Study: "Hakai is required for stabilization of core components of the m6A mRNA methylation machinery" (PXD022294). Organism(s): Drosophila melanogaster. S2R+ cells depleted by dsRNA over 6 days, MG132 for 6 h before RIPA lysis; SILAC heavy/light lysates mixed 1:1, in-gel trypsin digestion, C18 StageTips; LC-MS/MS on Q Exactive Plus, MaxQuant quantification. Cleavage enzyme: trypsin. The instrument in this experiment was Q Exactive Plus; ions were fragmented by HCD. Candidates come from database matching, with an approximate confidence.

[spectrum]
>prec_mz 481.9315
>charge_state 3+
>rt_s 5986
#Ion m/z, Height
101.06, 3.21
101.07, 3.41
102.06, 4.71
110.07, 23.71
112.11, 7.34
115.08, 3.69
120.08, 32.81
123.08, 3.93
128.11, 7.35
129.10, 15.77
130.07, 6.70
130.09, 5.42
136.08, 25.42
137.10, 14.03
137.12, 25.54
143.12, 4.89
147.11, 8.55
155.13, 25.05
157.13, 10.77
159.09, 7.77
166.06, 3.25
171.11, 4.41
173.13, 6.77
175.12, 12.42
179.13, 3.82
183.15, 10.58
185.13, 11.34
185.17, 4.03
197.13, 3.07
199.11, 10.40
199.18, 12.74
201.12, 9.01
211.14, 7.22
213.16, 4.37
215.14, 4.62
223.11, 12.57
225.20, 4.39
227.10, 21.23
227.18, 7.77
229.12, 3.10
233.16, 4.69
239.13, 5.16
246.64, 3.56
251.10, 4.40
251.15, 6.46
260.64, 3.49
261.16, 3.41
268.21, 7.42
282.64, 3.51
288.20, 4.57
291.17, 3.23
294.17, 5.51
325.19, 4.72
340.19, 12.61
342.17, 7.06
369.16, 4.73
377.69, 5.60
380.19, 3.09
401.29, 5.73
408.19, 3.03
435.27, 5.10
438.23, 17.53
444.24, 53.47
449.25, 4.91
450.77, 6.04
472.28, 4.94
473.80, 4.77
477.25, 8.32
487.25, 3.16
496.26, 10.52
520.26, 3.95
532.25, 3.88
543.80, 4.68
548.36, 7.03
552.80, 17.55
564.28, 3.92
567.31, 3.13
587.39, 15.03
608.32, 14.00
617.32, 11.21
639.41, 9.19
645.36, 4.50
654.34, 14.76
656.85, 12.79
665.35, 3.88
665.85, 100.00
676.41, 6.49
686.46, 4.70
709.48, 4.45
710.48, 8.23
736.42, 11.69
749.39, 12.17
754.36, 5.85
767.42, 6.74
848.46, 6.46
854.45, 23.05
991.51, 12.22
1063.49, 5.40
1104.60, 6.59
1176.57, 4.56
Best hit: LPELHSLSC[+125.0477]ALK[+8.0142]
Posterior probability: 0.99
Molecular formula: C58[13C]6H106N14[15N]2O19S | Theoretical neutral mass: 1442.7683 Da | Matched intensity: 45% | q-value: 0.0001 | Residues the ladder does not order: C9-A10
Ions assigned: imm E (102.06), imm H (110.07), y(1)-H2O (137.12), y(1) (155.13), a(2) (183.15), b(2) (211.14), y(2) (268.21), b(3) (340.19), internal ELH (380.19), y(11)^3+ (444.24), internal PELH (477.25), y(8)-H2O^2+ (487.25), y(8)^2+ (496.26), y(9)-H2O^2+ (543.80), y(9)^2+ (552.80), internal PELHS (564.28), y(4) (567.31), y(10)-H2O^2+ (608.32), y(10)^2+ (617.32), y(5) (654.34), y(11)-H2O^2+ (656.85), y(11)^2+ (665.85), y(6) (767.42), y(7) (854.45), y(8) (991.51), y(9) (1104.60), b(10) (1176.57)